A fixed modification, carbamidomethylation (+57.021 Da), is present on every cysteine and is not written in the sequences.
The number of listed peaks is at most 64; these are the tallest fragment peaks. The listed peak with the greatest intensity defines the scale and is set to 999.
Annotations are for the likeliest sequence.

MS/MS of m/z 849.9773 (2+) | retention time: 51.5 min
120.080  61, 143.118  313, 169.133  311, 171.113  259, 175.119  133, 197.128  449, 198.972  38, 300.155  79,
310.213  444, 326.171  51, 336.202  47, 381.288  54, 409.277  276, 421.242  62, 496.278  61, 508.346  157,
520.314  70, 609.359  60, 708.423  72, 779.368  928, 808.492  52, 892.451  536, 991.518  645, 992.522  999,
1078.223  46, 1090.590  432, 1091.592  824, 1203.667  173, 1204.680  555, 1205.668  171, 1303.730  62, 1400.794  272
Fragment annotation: 175.119 (y1 +R) | 779.368 (y6) | 892.451 (y7 +I) | 991.518 (y8 +V) | 1090.590 (y9 +V) | 1203.667 (y10 +L) | 171.113 (b2 +GI) | 300.155 (b3 +E) | 496.278 (b5 +PV) | 609.359 (b6 +L) | 708.423 (b7 +V) | 143.118 (a2) | 169.133 (internal PV-CO) | 197.128 (internal PV) | 310.213 (internal PVL) | 326.171 (internal EPV) | 409.277 (internal PVLV) | 508.346 (internal PVLVV)
Sequence: GIEPVLVVIPTYNER [99%]
Theoretical neutral mass: 1697.9352 Da
Mass error: +2.8 ppm
Share of listed intensity explained: 62%
Bond coverage: 8 of 14
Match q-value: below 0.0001
Order not shown by the fragments: G1-I2, P4-V5, P10-E14

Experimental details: The specimen is from Amycolatopsis mediterranei S699. Sample conditions: material: cells. The proteins had been digested by trypsin. Mass spectrometer used: Q Exactive.